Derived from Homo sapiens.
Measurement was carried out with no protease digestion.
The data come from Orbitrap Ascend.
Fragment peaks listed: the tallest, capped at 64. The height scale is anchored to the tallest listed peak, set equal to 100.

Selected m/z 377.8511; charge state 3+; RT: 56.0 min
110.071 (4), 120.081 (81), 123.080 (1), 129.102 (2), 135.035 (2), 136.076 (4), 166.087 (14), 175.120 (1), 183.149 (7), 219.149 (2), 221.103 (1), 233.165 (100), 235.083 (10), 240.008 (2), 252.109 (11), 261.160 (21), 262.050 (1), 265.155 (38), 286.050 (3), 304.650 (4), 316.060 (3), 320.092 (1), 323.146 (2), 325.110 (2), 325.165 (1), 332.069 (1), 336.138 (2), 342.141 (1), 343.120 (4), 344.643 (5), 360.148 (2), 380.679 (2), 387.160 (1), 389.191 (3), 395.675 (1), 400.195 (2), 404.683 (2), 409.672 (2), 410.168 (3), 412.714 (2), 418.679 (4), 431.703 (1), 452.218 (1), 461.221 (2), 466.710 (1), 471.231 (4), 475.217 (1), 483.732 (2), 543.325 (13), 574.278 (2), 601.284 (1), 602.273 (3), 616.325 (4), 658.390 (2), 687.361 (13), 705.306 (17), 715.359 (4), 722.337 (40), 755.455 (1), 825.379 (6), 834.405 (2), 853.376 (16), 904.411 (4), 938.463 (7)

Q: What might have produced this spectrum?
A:
1. NHANERMLF: confident, 98%

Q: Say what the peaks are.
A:
immonium F: 120.081
b6: 722.337
y2-H2O: 261.160
b6-NH3: 705.306
b7: 853.376
y1: 166.087
b2: 252.109
b2-NH3: 235.083
a7: 825.379
immonium H: 110.071
internal ANER: 471.231
b7-NH3++: 418.679
b8++: 483.732
b3: 323.146
internal NER: 400.195
b8-NH3++: 475.217

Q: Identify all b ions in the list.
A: b2, b3, b6, b7 and b8.

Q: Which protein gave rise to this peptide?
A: Poly [ADP-ribose] polymerase tankyrase-2 (TNKS2, Q9H2K2), residues 1022 to 1030.

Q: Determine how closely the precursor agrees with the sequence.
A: m/z calculated: 377.8503. Resulting error: +2.1 ppm.